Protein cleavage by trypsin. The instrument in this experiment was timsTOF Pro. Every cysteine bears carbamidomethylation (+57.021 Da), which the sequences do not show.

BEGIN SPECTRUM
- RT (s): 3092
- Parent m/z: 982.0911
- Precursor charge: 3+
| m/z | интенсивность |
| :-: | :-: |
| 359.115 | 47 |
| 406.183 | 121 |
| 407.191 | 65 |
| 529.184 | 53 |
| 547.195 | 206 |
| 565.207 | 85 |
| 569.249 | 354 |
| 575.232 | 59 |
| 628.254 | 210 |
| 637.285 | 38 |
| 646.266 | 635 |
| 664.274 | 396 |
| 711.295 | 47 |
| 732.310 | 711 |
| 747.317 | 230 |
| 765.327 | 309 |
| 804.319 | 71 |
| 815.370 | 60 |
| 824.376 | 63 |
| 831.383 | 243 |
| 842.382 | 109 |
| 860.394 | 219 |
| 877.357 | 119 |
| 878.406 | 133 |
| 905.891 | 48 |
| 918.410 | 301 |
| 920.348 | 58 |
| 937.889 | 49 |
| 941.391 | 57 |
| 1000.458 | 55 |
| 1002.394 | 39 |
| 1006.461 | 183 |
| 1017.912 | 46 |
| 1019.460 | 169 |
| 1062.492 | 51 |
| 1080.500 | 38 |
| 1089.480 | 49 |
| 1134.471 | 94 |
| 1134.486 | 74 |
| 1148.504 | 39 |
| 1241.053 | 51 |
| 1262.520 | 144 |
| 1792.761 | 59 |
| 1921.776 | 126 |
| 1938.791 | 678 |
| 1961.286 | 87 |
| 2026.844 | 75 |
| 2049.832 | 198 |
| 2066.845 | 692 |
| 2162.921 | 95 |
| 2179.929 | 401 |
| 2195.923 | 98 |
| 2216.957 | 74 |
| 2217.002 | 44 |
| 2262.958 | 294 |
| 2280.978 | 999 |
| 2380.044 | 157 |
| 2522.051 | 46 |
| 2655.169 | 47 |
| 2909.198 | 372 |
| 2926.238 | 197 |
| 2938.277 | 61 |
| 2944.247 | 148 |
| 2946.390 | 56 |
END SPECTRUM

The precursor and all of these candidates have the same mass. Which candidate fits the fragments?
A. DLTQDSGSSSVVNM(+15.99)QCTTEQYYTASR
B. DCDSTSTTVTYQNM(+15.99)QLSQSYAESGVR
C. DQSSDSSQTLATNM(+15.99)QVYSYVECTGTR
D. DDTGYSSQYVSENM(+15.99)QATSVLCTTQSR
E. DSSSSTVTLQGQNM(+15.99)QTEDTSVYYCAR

Answer: E, DSSSSTVTLQGQNM(+15.99)QTEDTSVYYCAR.

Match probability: 0.99
Marked peaks:
m/z 359.115: b4-18
m/z 406.183: y3
m/z 547.195: b6-18
m/z 565.207: b6
m/z 569.249: y4
m/z 646.266: b7-18
m/z 664.274: b7
m/z 732.310: y5
m/z 747.317: b8-18
m/z 765.327: b8
m/z 831.383: y6
m/z 860.394: b9-18
m/z 877.357: y14^2
m/z 878.406: b9
m/z 918.410: y7
m/z 941.391: y15^2
m/z 1006.461: b10
m/z 1019.460: y8
m/z 1134.486: y9
m/z 1241.053: y21^2
m/z 1792.761: b17-18
m/z 1921.776: y16-17
m/z 1938.791: y16
m/z 2026.844: b19
m/z 2049.832: y17-17
m/z 2066.845: y17
m/z 2162.921: y18-17
m/z 2179.929: y18
m/z 2195.923: b21-17
m/z 2262.958: y19-18
m/z 2280.978: y19
m/z 2380.044: y20
m/z 2522.051: b23-17
m/z 2655.169: y23
m/z 2944.247: precursor